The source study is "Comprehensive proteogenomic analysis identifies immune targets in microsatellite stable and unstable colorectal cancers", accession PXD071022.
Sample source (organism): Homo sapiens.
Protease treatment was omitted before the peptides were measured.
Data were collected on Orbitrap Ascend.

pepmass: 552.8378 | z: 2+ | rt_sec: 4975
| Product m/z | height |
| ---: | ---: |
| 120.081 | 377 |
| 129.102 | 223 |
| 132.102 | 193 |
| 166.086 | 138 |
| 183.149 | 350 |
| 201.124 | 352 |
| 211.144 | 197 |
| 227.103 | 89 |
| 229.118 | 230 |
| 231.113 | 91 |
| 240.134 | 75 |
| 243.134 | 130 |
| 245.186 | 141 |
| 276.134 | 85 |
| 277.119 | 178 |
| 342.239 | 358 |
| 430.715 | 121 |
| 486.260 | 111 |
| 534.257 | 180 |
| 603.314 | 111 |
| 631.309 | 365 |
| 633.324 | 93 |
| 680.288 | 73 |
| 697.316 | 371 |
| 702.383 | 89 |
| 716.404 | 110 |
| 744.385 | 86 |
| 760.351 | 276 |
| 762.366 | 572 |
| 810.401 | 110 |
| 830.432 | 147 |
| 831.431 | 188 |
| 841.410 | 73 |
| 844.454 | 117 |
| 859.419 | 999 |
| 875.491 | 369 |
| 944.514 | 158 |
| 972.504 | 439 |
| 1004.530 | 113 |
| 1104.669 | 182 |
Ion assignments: none made
Best candidate: not identified
Measured neutral mass: 1103.661 Da
Seems to contain ions of: VEKEFEPLL (2+, m/z 552.30): 132.102: y1; 229.118: b2; 245.186: y2; 342.239: y3; 633.324: b5; 762.366: b6; 859.419: b7; 875.491: y7; 972.504: b8; 1004.530: y8